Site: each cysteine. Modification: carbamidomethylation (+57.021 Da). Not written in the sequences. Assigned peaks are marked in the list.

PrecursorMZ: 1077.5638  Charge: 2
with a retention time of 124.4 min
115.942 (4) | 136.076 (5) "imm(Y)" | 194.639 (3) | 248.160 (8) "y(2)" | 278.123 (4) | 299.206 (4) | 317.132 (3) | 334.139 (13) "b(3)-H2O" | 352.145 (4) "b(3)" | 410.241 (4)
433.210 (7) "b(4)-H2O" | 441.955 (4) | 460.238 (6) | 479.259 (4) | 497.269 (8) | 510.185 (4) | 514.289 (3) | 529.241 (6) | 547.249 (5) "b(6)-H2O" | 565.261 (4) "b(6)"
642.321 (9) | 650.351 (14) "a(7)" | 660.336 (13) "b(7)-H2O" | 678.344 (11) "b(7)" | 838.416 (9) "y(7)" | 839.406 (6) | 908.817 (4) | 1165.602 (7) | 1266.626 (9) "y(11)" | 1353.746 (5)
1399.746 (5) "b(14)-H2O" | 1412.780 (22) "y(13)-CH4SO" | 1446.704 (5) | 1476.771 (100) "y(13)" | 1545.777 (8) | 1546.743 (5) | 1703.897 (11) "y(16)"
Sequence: YSTVGGIPLTDLVTM[+15.9949]GWVTK 0.90
Molecular formula: C98H156N22O30S
Calculated mass: 2153.1078 Da
Precursor mass error: +2.4 ppm
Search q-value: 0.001
Precursor neutral mass: 2153.113 Da
Residues the ladder does not order: Y1-T3, P8-L9, T10-V13, T14-V18, T19-K20

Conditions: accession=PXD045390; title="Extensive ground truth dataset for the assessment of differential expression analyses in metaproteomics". The digesting enzyme was trypsin. Instrument used: Orbitrap Exploris 480. Fragmentation used: HCD.